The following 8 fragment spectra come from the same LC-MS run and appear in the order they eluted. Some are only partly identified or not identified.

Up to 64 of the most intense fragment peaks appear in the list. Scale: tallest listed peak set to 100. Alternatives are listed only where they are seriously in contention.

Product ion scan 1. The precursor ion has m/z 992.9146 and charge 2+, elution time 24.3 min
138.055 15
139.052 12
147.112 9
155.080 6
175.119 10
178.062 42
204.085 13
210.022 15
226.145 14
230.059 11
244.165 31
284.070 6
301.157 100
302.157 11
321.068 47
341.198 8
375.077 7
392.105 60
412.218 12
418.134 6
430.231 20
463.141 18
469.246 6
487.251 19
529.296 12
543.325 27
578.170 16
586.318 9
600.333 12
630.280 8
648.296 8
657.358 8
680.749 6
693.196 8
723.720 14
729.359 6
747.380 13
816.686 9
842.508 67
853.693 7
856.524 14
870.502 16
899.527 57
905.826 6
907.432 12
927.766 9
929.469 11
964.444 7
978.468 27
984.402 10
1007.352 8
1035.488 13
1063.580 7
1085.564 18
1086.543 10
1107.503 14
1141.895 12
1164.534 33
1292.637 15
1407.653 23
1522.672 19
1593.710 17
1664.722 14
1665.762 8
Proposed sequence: C[Carbamidomethyl]C[Carbamidomethyl]AADDKE[Carbamidomethyl]AC[Carbamidomethyl]FAVEGPK - medium; else C[Carbamidomethyl]C[Carbamidomethyl]AADDK[Carbamidomethyl]EAC[Carbamidomethyl]FAVEGPK - very low
Positional isomers that this scan does not fully resolve.
Fragment assignments under the best match:
392.11 b(3)
321.07 b(2)
1164.53 y(10)
244.17 y(2)
978.47 y(9)
1407.65 y(12)
430.23 y(4)
1522.67 y(13)
463.14 b(4)
1593.71 y(14)
578.17 b(5)
1292.64 y(11)
600.33 y(6)
529.30 y(5)
412.22 y(4)-H2O
907.43 y(8)
984.40 precursor-NH3^2
147.11 y(1)
1007.35 b(8)
693.20 b(6)

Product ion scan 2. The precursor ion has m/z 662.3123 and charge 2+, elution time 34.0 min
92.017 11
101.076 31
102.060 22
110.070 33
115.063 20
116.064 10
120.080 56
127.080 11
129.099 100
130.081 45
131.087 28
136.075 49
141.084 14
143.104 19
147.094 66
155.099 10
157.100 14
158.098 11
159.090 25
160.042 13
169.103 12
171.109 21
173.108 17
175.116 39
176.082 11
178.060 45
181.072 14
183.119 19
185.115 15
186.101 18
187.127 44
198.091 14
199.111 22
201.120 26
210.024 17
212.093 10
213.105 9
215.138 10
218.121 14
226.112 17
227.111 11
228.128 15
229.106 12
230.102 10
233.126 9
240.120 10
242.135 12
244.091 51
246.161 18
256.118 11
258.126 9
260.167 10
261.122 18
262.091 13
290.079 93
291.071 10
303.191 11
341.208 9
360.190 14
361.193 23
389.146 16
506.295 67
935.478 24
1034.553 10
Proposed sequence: [Carbamyl]-MDVGGLSDPYVK - very low
Fragment assignments:
290.08 b(2)
506.30 y(4)
136.08 Imm-Y
935.48 y(9)
389.15 b(3)
1034.55 y(10)

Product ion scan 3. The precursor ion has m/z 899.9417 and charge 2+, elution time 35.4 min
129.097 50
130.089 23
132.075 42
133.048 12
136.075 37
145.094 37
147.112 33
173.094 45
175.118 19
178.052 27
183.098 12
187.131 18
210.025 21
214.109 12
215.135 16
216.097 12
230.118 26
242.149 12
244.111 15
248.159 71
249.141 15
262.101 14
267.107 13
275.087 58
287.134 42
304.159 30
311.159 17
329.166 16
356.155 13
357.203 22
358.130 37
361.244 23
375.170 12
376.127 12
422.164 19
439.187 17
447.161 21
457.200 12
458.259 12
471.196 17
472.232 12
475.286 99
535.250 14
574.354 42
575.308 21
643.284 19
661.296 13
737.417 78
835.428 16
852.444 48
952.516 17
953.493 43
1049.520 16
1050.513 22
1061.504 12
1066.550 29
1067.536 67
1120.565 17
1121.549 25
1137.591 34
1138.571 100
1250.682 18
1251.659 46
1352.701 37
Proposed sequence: TANC[Carbamidomethyl]TLANTN[Deamidated]YVNITK - high
Modified residues: carbamidomethylation on C4 and deamidation on N10
Molecular formula: C75H123N21O28S
From protein: Potassium voltage-gated channel subfamily A member 2 (Kcna2, P63141)
Protein positions: 479-494
Fragment assignments:
1138.57 y(10)
475.29 y(4)
737.42 y(6)
248.16 y(2)
1067.54 y(9)
852.44 y(7)
1251.66 y(11)
173.09 b(2)
953.49 y(8)
574.35 y(5)
287.13 b(3)
136.08 Imm-Y
1352.70 y(12)
147.11 y(1)
1121.55 y(10)-NH3
361.24 y(3)
1050.51 y(9)-NH3
447.16 b(4)
643.28 b(6)-H2O
1120.57 y(10)-H2O
1049.52 y(9)-H2O
661.30 b(6)
216.10 NT internal
376.13 NC[Carbamidomethyl]T internal
375.17 C[Carbamidomethyl]TL internal
458.26 y(4)-NH3

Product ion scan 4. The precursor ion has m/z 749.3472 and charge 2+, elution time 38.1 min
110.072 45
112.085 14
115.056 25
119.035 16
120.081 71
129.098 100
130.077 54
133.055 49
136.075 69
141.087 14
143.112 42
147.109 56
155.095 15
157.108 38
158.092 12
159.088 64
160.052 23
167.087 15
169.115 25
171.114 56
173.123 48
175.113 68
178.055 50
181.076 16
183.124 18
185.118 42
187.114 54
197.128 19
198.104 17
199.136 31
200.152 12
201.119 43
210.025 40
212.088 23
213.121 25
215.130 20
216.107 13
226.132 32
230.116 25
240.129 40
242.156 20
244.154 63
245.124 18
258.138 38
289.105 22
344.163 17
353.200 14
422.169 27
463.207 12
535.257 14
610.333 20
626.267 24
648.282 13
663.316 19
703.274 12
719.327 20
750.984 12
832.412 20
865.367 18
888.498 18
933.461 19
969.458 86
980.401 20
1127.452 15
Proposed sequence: VASLFDSN[Deamidated]QIC[Carbamidomethyl]DK - fairly high
Modified residues: deamidation on N8 and carbamidomethylation on C11
Molecular formula: C63H100N16O24S
From protein: EPM2A-interacting protein 1 (Epm2aip1, Q8VEH5)
Protein positions: 548-560
Fragment assignments:
120.08 Imm-F
171.11 b(2)
422.17 y(3)
980.40 y(8)
663.32 y(5)
865.37 y(7)
1127.45 y(9)
535.26 y(4)

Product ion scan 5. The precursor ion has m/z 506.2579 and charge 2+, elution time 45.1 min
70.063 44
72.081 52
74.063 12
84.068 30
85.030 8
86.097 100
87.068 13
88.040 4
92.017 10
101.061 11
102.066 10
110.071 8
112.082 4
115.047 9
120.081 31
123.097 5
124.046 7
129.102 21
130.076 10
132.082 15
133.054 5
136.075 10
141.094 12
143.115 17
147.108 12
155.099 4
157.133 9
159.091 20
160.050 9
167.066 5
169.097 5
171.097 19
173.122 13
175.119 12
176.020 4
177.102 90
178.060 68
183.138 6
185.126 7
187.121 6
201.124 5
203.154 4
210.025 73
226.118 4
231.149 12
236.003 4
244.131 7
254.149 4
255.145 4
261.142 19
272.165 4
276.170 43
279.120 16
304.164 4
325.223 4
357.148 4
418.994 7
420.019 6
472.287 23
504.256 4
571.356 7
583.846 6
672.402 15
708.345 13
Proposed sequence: no confident match

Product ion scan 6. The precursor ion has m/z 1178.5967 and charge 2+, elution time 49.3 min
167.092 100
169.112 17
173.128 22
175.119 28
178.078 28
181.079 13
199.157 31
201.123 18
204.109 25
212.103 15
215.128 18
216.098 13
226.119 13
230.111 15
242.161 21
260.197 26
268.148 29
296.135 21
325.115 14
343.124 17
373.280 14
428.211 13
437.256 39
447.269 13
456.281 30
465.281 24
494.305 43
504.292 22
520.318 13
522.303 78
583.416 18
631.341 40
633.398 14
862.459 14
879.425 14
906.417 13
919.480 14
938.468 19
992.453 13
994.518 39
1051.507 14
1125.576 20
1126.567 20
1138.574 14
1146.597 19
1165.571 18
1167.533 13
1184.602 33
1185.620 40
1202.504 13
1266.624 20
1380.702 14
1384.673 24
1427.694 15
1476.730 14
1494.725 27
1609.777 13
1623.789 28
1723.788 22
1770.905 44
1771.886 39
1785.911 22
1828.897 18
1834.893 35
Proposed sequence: IITH[Carbamidomethyl]PNFNGNTLDNDIM[Oxidation]LIK - low; else [Carbamidomethyl]-IITHPNFNGNTLDNDIM[Oxidation]LIK - very low
Positional isomers that this scan does not fully resolve.
Fragment assignments under the best match:
522.30 b(4)
1770.91 y(16)-CH4SO
494.31 a(4)
994.52 b(8)
1834.89 y(16)
1623.79 y(14)
1494.73 b(13)
260.20 y(2)
1723.79 b(15)
504.29 b(4)-H2O
1266.62 b(11)
1146.60 precursor-CH4SO^2
1165.57 b(10)
862.46 y(7)
1476.73 y(13)
633.40 y(5)
373.28 y(3)
992.45 b(17)^2
520.32 y(4)

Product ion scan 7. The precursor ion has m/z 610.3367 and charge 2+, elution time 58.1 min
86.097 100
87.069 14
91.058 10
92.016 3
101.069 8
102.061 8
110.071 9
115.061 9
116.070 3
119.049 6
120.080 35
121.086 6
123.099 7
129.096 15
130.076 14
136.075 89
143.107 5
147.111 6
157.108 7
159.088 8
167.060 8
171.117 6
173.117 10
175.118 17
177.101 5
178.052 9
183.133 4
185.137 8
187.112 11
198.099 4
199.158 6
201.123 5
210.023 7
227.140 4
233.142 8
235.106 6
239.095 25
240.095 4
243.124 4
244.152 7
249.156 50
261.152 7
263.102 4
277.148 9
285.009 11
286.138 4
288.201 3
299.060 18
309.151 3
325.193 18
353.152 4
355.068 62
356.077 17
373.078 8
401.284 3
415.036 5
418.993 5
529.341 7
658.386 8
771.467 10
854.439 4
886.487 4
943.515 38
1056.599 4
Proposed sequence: YLGDLEQLLR - medium
Fragment assignments:
86.10 Imm-L/I
136.08 Imm-Y
249.16 a(2)
943.52 y(8)
175.12 y(1)
771.47 y(6)
658.39 y(5)
101.07 Imm-Q
157.11 y(1)-H2O
529.34 y(4)
286.14 LGD internal
1056.60 y(9)
886.49 y(7)
401.28 y(3)
288.20 y(2)

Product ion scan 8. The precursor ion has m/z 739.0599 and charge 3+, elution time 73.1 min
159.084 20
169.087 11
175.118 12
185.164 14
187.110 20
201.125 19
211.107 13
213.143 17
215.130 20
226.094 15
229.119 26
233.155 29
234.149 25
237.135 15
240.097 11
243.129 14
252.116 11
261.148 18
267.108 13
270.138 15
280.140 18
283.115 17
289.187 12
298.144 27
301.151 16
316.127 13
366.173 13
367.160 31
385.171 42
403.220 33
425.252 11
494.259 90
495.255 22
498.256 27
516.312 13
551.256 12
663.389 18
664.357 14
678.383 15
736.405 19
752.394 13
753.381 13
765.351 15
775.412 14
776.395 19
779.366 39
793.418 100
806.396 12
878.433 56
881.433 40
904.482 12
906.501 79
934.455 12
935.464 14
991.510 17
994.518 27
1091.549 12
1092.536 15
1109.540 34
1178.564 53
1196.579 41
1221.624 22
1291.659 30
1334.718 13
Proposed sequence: [Formyl]-LSSSIVHEIDSILGNKPYSK - medium; else LS[Formyl]SSIVHEIDSILGNKPYSK - very low
Positional isomers that this scan does not fully resolve.
From protein: Voltage-gated potassium channel subunit beta-2 (Kcnab2, P62482)
Protein positions: 343-362
Fragment assignments under the best match:
793.42 y(7)
494.26 y(4)
906.50 y(8)
1178.56 b(11)-H2O
385.17 b(4)-H2O
1196.58 b(11)
881.43 b(8)
1109.54 b(10)
1291.66 b(12)-H2O
498.26 b(5)-H2O
298.14 b(3)-H2O
994.52 b(9)
229.12 b(2)
234.15 y(2)
1221.62 y(11)
776.40 y(7)-NH3
736.41 y(6)
201.13 a(2)
991.51 b(18)^2
237.14 VH internal
775.41 y(7)-H2O
752.39 b(7)
211.11 b(2)-H2O
267.11 HE internal
1334.72 y(12)
366.17 VHE internal
1091.55 b(10)-H2O

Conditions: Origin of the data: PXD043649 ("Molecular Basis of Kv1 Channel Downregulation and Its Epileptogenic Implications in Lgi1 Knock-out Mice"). The sample was sourced from Mus musculus. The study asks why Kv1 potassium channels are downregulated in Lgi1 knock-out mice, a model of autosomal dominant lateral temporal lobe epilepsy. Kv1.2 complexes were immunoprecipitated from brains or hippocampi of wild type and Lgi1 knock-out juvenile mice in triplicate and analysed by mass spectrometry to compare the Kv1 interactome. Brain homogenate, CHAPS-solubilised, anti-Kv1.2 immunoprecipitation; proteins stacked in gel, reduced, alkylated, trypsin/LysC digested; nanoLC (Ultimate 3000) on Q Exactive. The protein sample was treated with trypsin for digestion. Instrument | Q Exactive.